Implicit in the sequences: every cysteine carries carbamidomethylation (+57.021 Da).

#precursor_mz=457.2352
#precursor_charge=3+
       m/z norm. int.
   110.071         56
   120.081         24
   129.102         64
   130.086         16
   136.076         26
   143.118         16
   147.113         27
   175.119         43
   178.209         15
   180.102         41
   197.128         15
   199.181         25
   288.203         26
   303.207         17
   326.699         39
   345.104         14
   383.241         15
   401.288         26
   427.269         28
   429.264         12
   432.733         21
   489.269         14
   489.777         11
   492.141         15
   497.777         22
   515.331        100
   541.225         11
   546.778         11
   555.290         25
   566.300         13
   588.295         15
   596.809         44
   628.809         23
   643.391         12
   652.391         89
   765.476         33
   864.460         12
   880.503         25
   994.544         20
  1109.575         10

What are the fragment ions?
110.071 → immonium H
175.119 → y1+
197.128 → b2-CH4SO+
288.203 → y2+
326.699 → y5++
345.104 → internal-DND
383.241 → y6++
401.288 → y3+
492.141 → internal-M(+15.99)DND
497.777 → y8++
515.331 → y4+
541.225 → b5-CH4SO+
546.778 → y9-NH3++
555.290 → y9++
596.809 → y10-CH4SO++
628.809 → y10++
652.391 → y5+
765.476 → y6+
880.503 → y7+
994.544 → y8+
1109.575 → y9+

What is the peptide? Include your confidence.
1. IM(+15.99)DNDLHNILR - 99%

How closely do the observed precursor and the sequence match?
The theoretical m/z is 457.2346, which gives an error of +1.3 ppm.

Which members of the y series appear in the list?
y1, y2, y3, y4, y5, y6, y7, y8, y9 and y10.